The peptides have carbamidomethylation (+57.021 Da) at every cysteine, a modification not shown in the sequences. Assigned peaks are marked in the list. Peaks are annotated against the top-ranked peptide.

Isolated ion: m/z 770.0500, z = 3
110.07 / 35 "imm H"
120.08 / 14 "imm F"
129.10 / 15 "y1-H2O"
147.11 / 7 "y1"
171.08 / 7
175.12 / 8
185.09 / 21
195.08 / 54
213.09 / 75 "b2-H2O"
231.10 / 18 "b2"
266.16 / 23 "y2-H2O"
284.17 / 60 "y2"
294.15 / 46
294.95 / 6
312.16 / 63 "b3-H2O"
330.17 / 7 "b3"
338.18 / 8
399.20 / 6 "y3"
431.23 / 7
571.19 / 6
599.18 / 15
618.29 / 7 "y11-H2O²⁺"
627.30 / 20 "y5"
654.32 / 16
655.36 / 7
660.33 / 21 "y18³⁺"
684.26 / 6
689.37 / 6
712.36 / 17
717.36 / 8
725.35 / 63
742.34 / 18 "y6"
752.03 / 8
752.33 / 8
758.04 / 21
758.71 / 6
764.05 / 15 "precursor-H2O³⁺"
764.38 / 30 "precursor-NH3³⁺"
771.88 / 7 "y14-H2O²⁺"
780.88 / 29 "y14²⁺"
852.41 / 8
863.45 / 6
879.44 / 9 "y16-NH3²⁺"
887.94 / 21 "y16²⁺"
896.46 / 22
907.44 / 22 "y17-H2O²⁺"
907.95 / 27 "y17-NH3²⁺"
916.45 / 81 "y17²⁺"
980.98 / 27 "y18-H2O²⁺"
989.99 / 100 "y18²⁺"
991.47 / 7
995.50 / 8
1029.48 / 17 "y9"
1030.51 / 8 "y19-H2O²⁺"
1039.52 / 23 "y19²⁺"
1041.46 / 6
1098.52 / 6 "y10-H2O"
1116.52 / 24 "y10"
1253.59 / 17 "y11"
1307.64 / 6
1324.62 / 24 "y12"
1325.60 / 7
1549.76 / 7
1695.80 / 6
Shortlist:
- (+42.01)-STVFGTLHVAHSSSLDEVDHK	0.99
Precursor error: +6.5 ppm
Share of listed intensity explained: 67%
Bond coverage: 14 of 20
Taxon: Homo sapiens

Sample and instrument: Sample species: Homo sapiens. Peptides were produced with trypsin as the protease. Precursors were fragmented using HCD.